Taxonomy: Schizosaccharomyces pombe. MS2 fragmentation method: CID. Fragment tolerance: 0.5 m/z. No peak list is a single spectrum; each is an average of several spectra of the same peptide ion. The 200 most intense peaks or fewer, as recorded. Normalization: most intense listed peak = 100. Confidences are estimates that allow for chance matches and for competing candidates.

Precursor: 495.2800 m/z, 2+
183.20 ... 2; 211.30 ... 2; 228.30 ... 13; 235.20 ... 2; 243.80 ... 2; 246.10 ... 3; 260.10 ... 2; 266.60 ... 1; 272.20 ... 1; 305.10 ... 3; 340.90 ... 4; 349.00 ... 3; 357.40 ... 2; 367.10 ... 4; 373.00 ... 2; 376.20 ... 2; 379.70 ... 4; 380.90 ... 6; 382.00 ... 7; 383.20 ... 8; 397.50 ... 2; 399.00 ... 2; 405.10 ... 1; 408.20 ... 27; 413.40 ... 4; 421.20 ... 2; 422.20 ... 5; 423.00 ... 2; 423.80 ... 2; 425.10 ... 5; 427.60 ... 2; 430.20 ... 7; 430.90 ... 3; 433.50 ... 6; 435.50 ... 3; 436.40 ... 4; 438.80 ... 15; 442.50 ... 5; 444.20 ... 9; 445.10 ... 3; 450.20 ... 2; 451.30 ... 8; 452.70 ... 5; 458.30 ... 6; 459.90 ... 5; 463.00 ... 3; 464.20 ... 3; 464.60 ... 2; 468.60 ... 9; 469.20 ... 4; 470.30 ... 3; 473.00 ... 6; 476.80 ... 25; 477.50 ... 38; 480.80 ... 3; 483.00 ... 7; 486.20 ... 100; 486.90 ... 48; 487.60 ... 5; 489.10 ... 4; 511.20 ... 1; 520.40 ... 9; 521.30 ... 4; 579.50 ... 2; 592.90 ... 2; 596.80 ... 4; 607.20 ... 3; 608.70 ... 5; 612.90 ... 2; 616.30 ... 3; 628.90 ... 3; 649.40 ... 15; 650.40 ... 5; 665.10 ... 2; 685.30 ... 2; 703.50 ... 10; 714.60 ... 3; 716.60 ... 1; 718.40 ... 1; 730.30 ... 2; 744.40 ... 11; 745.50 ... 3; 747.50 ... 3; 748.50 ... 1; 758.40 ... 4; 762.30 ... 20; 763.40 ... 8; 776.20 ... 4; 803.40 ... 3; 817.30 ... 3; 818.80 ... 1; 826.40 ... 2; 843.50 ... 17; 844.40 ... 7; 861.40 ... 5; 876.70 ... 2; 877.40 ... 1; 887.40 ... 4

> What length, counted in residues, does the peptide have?
It has 8 residues.

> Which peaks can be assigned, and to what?
m/z 246.10: y2+
m/z 383.20: y3+
m/z 520.40: y4+
m/z 649.40: y5+
m/z 762.30: y6+
m/z 438.80: y7++
m/z 744.40: b6+
m/z 843.50: b7+
m/z 228.30: b2+ or y2-H2O+
m/z 486.20: precursor-H2O++
m/z 650.40: y5+ 13C
m/z 763.40: y6+ 13C
m/z 844.40: b7+ 13C

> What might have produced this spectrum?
{"LNLEHHVK": 0.99}

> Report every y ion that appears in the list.
y2, y3, y4, y5, y6 and y7.

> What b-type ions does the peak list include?
b6 and b7.

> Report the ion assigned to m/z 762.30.
m/z: 762.30 | Ion: y6+ | Description: the last 6 residues (LEHHVK), charge 1+

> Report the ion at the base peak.
m/z 486.20 corresponds to precursor-H2O++, i.e. the whole peptide after loss of water.